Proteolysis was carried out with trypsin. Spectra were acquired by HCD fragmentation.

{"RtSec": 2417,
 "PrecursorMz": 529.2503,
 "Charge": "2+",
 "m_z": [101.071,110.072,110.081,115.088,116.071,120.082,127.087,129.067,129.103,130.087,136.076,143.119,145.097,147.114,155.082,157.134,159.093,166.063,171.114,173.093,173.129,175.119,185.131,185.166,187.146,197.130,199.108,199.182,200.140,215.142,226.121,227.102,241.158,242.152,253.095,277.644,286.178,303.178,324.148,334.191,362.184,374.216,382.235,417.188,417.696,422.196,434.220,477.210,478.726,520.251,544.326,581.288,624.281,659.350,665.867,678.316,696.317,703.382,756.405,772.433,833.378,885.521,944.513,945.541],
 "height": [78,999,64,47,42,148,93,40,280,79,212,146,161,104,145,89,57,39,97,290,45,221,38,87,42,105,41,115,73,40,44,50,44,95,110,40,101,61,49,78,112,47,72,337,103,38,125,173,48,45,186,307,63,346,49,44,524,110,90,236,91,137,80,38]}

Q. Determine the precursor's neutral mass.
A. That works out to 1056.486 Da: (m/z − 1.00728) × 2.

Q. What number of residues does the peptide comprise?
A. Residue count: 8.

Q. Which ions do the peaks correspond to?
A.
175.12 y1+
303.18 y2+
434.22 y3+
581.29 y4+
696.32 y5+
833.38 y6+
417.19 y6++
362.18 b3+
477.21 b4+
624.28 b5+
197.13 a2+
334.19 a3+
253.10 int(HD)
101.07 Q immonium
110.07 H immonium
120.08 F immonium

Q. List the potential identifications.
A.
- (pyro)-QIHDFMQR [0.99]

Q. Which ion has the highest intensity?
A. m/z 110.072 = H immonium; the immonium ion of histidine.

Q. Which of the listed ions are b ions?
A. b3, b4 and b5.

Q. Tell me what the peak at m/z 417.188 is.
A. The m/z 417.188 peak is y6++, meaning the last 6 residues (HDFMQR), charge 2+.

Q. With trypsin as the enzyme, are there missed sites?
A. None present.